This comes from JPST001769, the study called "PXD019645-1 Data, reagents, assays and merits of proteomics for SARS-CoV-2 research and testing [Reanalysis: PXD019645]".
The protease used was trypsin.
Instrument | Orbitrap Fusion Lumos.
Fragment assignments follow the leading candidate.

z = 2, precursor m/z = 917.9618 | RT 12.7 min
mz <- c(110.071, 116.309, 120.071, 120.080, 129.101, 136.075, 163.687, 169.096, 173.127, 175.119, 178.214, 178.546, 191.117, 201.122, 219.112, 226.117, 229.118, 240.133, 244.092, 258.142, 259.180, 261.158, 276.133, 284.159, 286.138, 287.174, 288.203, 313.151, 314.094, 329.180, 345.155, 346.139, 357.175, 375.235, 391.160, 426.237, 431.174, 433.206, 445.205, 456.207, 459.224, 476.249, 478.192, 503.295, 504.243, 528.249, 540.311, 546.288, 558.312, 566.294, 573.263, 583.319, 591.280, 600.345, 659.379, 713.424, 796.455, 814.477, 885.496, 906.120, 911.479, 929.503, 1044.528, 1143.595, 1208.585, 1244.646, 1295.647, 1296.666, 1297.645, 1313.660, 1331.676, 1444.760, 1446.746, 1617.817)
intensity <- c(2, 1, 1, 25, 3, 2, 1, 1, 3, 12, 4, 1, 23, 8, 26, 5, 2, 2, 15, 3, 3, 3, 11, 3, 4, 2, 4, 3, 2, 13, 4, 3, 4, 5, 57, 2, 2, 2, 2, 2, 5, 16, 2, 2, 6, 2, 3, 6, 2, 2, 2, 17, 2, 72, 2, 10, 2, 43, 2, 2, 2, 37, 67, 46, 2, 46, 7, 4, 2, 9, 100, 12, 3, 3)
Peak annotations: {"imm F": 120.080, "int IS-CO": 173.127, "y1": 175.119, "a2": 191.117, "int IS": 201.122, "b2": 219.112, "int PQ": 226.117, "int DI": 229.118, "int AGD": 244.092, "b3": 276.133, "int GDI": 286.138, "y2": 288.203, "int PQS": 313.151, "int QSL": 329.180, "int AGDI": 357.175, "y3": 375.235, "b4": 391.160, "int TVDD": 431.174, "a5": 476.249, "y4": 503.295, "b5": 504.243, "b6-H2O": 573.263, "y5-NH3": 583.319, "b6": 591.280, "y5": 600.345, "y6": 713.424, "y7": 814.477, "y8": 929.503, "y9": 1044.528, "y10": 1143.595, "y11": 1244.646, "y12-H2O": 1313.660, "y12": 1331.676, "y13": 1444.760}
Leading candidate: FAGDISTVDDTLPQSLR [firm, 99%]
Share of listed intensity explained: 87%
Bond coverage: 15 of 16
Stretches of unproven order: F1-A2